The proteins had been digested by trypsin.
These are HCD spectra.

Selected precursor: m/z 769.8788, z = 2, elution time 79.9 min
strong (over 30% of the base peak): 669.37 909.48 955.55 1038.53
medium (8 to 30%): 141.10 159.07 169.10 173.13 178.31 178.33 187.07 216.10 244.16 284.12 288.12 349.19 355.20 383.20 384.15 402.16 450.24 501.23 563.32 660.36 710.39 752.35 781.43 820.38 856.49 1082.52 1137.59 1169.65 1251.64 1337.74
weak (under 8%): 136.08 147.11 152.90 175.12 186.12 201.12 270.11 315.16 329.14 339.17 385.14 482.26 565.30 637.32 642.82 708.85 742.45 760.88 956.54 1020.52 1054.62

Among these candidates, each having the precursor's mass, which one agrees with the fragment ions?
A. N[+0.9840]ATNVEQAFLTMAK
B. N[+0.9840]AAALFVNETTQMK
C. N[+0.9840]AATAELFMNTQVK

Best fit: A
The matched b and y ions number 14 for A, 3 for B and 2 for C.

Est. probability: 98%
Fragment ions: y1 147.11, y3 349.19, y4 450.24, y5 563.32, y6 710.39, y7 781.43, y8 909.48, y9 1038.53, y10 1137.59, y11 1251.64, b2 187.07, b3 288.12, b4 402.16, b5 501.23, y2-NH3 201.12, y9-H2O 1020.52, b3-H2O 270.11, b4-H2O 384.15, b4-NH3 385.14, a2 159.07, prec-H2O^2 760.88, internal-TN 216.10, internal-TNV 315.16, internal-EQA 329.14